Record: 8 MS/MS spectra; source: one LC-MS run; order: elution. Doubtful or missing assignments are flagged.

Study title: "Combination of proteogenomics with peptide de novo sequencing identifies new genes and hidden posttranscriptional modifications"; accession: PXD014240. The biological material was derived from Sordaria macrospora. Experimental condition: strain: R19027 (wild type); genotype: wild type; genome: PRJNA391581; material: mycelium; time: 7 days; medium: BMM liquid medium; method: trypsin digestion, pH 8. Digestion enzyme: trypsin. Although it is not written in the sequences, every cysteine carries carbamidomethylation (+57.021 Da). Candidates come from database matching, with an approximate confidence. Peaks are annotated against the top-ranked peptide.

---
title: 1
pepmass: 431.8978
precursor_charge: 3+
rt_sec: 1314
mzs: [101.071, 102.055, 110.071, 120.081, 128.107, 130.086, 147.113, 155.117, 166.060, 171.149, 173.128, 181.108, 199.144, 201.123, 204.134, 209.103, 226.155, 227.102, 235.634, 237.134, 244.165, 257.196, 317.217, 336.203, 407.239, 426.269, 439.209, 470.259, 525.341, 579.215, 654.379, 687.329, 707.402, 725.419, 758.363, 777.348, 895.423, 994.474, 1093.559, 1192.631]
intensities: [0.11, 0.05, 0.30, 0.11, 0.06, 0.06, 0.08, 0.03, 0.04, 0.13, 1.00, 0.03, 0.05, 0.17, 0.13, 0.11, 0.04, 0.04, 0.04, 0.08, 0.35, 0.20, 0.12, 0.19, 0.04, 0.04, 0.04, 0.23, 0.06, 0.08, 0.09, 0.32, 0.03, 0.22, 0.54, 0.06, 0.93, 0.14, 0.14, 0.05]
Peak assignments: 147.113 is y1+ +K, 204.134 is y2+ +G, 317.217 is y3+ +L, 687.329 is y7+, 758.363 is y8+ +A, 895.423 is y9+ +H, 1093.559 is y11+ +VV, 1192.631 is y12+ +V, 201.123 is b2+ +TV, 130.086 is y1-NH3+, 439.209 is y9-H2O++, 173.128 is a2+, 171.149 is internal VV-CO, 181.108 is internal HA-CO, 199.144 is internal VV, 209.103 is internal HA, 237.134 is internal VH, 336.203 is internal VVH, 407.239 is internal VVHA, 110.071 is imm H
Potential peptides:
* TVVVHAGTD[-18.0106]DLGK - 0.40
* TVVVHAGTDD[-18.0106]LGK - 0.40
* TVVVHAGT[-18.0106]DDLGK - 0.05
Too few site-determining ions to place the modification firmly.
Protein's organism: Sordaria macrospora

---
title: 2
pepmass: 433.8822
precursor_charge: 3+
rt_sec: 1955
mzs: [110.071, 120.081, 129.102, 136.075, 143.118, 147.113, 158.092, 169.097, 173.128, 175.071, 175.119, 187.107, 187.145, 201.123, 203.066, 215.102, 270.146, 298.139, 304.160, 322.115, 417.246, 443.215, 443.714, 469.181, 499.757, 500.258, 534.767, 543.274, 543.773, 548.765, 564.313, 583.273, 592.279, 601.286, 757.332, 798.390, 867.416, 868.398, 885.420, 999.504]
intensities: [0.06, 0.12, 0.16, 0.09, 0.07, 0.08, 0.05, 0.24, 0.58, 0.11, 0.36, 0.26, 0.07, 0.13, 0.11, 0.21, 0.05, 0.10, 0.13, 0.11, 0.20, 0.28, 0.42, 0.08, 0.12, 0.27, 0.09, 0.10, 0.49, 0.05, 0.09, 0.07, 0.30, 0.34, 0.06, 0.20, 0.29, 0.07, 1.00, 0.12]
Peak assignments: 175.119 is y1+ +R, 304.160 is y2+ +E, 417.246 is y3+ +I, 564.313 is y4+ +F, 798.390 is y6+ +D[-18.0106]H, 885.420 is y7+ +S, 443.215 is y7++, 499.757 is y8++ +L, 543.274 is y9++ +S, 215.102 is b2+ +VD, 158.092 is y1-NH3+, 867.416 is y7-H2O+, 868.398 is y7-NH3+, 592.279 is y10-NH3++, 187.107 is a2+, 173.128 is internal SL-CO, 175.071 is internal DS-CO, 201.123 is internal SL, 203.066 is internal DS, 298.139 is internal LSD[-18.0106], 322.115 is internal SD[-18.0106]H, 469.181 is internal SD[-18.0106]HF, 110.071 is imm H, 120.081 is imm F
Potential peptides:
* VDSLSD[-18.0106]HFIER - 0.85
* other - 0.15
Modified residues: dehydration on D6
Intensity explained: 65%
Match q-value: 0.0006
Protein's organism: Sordaria macrospora
Order taken from the database: V1-D2, D6-H7

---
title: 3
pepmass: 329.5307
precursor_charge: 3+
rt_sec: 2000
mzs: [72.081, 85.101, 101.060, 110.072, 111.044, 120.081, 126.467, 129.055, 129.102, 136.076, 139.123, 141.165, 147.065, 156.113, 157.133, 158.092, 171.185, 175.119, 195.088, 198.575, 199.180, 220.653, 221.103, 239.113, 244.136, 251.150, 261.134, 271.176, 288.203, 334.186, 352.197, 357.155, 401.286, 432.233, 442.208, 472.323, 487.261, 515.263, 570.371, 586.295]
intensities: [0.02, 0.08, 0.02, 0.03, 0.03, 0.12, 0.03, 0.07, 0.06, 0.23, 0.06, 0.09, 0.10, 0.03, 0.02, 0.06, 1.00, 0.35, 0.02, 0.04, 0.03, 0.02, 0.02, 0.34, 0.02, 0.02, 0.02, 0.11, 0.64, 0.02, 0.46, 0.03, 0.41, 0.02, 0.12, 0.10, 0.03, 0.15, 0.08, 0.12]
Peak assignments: 175.119 is y1+ +R, 288.203 is y2+ +L, 401.286 is y3+ +L, 472.323 is y4+ +A, 239.113 is b2+ +TH, 352.197 is b3+ +L, 515.263 is b4+ +Y, 586.295 is b5+ +A, 158.092 is y1-NH3+, 271.176 is y2-NH3+, 221.103 is b2-H2O+, 334.186 is b3-H2O+, 251.150 is internal HL, 110.072 is imm H, 136.076 is imm Y
Potential peptides:
* THLYALLR - 0.99
Modified residues: none
Intensity explained: 59%
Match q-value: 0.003
Order taken from the database: T1-H2

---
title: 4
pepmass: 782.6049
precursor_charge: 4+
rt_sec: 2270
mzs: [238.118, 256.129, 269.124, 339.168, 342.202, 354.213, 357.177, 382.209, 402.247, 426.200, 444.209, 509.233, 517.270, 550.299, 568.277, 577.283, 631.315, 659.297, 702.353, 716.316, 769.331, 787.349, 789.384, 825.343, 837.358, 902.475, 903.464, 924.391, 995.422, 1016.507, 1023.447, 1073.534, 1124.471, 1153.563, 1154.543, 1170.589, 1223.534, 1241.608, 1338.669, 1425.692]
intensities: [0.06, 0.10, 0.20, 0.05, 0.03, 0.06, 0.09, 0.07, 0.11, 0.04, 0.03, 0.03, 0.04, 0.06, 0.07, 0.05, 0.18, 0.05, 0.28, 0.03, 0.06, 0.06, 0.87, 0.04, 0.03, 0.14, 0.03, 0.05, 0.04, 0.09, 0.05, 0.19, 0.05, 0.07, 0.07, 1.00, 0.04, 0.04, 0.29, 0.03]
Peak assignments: 402.247 is y3+ +NIR, 517.270 is y4+ +D, 631.315 is y5+ +N, 702.353 is y6+ +A, 789.384 is y7+ +S, 902.475 is y8+ +L, 1016.507 is y9+ +N, 1073.534 is y10+ +G, 1170.589 is y11+ +P, 1241.608 is y12+ +A, 1338.669 is y13+ +P, 1425.692 is y14+ +S, 256.129 is b3+ +PSA, 357.177 is b4+ +T, 444.209 is b5+ +S, 659.297 is b7+ +TN, 716.316 is b8+ +G, 787.349 is b9+ +A, 1153.563 is y11-NH3+, 577.283 is y11-NH3++, 238.118 is b3-H2O+, 339.168 is b4-H2O+, 426.200 is b5-H2O+, 269.124 is internal PGN, 382.209 is internal PGNL, 550.299 is internal PAPGNL
Potential peptides:
* PSATSTNGANGNGNGN[+0.9840]GASASPAPGNLSANDNIR as its M+1 isotope - 0.25
* PSATSTNGANGNGN[+0.9840]GNGASASPAPGNLSANDNIR as its M+1 isotope - 0.25
* PSATSTNGANGN[+0.9840]GNGNGASASPAPGNLSANDNIR as its M+1 isotope - 0.20
* PSATSTNGAN[+0.9840]GNGNGNGASASPAPGNLSANDNIR as its M+1 isotope - 0.20
Protein's organism: Sordaria macrospora

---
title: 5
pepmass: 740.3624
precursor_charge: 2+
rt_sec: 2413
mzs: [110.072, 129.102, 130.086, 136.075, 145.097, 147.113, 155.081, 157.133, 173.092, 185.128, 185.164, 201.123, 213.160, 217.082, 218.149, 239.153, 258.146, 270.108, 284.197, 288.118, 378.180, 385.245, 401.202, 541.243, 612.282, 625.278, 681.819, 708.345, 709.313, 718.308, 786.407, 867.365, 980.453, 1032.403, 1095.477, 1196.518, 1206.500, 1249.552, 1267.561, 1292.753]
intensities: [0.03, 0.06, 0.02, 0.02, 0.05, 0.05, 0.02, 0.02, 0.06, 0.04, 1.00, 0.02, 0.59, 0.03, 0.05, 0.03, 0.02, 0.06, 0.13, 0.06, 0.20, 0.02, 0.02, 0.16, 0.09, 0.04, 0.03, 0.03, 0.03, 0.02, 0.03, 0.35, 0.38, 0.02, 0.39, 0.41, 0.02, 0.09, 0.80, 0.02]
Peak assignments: 147.113 is y1+ +K, 218.149 is y2+ +A, 378.180 is y3+ +C, 541.243 is y4+ +Y, 612.282 is y5+ +A, 867.365 is y8+ +N[-17.0265]GT, 980.453 is y9+ +L, 1095.477 is y10+ +D, 1196.518 is y11+ +T, 1267.561 is y12+ +A, 213.160 is b2+ +VI, 284.197 is b3+ +A, 385.245 is b4+ +T, 129.102 is y1-H2O+, 130.086 is y1-NH3+, 201.123 is y2-NH3+, 1249.552 is y12-H2O+, 625.278 is y12-H2O++, 681.819 is y13-H2O++, 185.164 is a2+, 145.097 is internal AT-CO, 155.081 is internal AT-H2O, 157.133 is internal IA-CO, 173.092 is internal AT, 185.128 is internal IA, 217.082 is internal TD, 270.108 is internal ATD-H2O, 288.118 is internal ATD, 401.202 is internal IATD, 136.075 is imm Y
Potential peptides:
* VIATDLN[-17.0265]GTAYCAK - 0.70
* other - 0.30

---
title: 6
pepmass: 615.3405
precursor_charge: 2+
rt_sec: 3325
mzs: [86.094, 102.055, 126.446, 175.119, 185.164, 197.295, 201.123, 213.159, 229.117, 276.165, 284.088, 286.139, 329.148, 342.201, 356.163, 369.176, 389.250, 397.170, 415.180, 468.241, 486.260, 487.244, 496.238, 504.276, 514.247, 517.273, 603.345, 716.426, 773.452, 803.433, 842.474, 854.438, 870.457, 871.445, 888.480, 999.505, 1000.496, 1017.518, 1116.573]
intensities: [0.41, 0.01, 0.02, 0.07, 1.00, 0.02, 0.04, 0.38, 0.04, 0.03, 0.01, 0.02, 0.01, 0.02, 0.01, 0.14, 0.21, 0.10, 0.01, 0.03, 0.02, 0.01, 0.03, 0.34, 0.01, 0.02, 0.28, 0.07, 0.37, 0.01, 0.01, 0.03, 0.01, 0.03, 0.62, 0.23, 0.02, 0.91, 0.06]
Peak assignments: 175.119 is y1+ +R, 276.165 is y2+ +T, 389.250 is y3+ +L, 504.276 is y4+ +D, 603.345 is y5+ +V, 716.426 is y6+ +L, 773.452 is y7+ +G, 888.480 is y8+ +N[+0.9840], 1017.518 is y9+ +E, 213.159 is b2+ +LV, 342.201 is b3+ +E, 514.247 is b5+ +N[+0.9840]G, 486.260 is y4-H2O+, 870.457 is y8-H2O+, 871.445 is y8-NH3+, 999.505 is y9-H2O+, 1000.496 is y9-NH3+, 496.238 is b5-H2O+, 185.164 is a2+, 201.123 is internal VE-CO, 229.117 is internal VE, 286.139 is internal N[+0.9840]GL, 415.180 is internal EN[+0.9840]GL, 102.055 is imm E
Potential peptides:
* LVEN[+0.9840]GLVDLTR - 0.99
Modified residues: deamidation on N4
Intensity explained: 84%
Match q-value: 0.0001
Protein's organism: Sordaria macrospora
Order taken from the database: L1-V2

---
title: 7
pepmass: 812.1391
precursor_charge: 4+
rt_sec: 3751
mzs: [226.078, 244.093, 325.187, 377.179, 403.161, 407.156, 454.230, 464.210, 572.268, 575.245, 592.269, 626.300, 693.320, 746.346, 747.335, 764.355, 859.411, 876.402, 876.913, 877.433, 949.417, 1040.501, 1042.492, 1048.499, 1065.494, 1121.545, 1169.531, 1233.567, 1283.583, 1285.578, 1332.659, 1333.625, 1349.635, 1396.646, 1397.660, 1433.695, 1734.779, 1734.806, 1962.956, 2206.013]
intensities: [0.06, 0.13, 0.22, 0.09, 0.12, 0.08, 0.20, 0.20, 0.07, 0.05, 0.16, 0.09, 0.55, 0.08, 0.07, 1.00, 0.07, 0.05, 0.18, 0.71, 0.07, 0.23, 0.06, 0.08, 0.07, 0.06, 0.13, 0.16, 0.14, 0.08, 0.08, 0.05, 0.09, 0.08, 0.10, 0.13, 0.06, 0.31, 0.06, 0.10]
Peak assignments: 377.179 is y3+ +SDR, 464.210 is y4+ +S, 592.269 is y5+ +Q, 693.320 is y6+ +T, 764.355 is y7+ +A, 877.433 is y8+ +I, 1040.501 is y9+ +Y, 1169.531 is y10+ +E, 1283.583 is y11+ +N, 1396.646 is y12+ +L, 1333.625 is y23++, 1065.494 is b9+, 1349.635 is b12+ +QGV, 876.402 is b15++ +TWD, 575.245 is y5-NH3+, 746.346 is y7-H2O+, 747.335 is y7-NH3+, 859.411 is y8-H2O+, 949.417 is b8-NH3+, 1048.499 is b9-NH3+, 1233.567 is b11-NH3+, 1332.659 is b12-NH3+, 1433.695 is b13-NH3+, 1734.779 is b15-NH3+, 244.093 is internal NE, 325.187 is internal PLN, 403.161 is internal TWD, 407.156 is internal NEY, 454.230 is internal PLNE, 1397.660 is y12+ 13C
Potential peptides:
* QIAEHSHYVQGVTWDPLNEYIATQSSDR as its M+1 isotope - 0.98
Modified residues: none
Intensity explained: 83%
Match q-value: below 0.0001
Protein's organism: Sordaria macrospora
Order taken from the database: Q1-H5, S6-V9, Q10-V12, T13-D15, S26-R28

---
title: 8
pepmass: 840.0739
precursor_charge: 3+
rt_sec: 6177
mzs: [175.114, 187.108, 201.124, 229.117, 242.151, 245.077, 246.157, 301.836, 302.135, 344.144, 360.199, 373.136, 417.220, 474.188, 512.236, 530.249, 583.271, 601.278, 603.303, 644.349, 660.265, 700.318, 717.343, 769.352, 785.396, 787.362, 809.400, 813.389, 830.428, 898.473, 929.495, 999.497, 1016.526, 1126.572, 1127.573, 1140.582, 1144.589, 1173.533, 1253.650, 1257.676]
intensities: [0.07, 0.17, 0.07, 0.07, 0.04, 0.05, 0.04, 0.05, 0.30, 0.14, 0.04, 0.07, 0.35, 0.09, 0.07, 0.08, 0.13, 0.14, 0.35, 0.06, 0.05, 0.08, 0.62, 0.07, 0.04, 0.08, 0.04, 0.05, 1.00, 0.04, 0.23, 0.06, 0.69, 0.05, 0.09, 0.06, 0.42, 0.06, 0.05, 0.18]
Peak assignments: 246.157 is y2+ +AR, 360.199 is y3+ +N, 417.220 is y4+ +G, 603.303 is y5+ +W, 717.343 is y6+ +N, 830.428 is y7+ +L, 929.495 is y8+ +V, 1016.526 is y9+ +S, 1144.589 is y10+ +Q, 1257.676 is y11+ +L, 187.108 is b2+ +SV, 302.135 is b3+ +D, 530.249 is b5+ +LD, 601.278 is b6+ +A, 787.362 is b7+ +W, 700.318 is y6-NH3+, 999.497 is y9-NH3+, 1126.572 is y10-H2O+, 512.236 is b5-H2O+, 583.271 is b6-H2O+, 769.352 is b7-H2O+, 201.124 is internal DL-CO, 229.117 is internal DL, 242.151 is internal QL, 245.077 is internal DE, 344.144 is internal DLD, 373.136 is internal DEQ, 1127.573 is y10-H2O+ 13C
Potential peptides:
* SVDLDAWTDEQLQSVLNWGNAR as its M+1 isotope - 0.99
Modified residues: none
Intensity explained: 89%
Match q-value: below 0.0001
Protein's organism: Sordaria macrospora
Order taken from the database: S1-V2, L4-D5, T8-Q11, A21-R22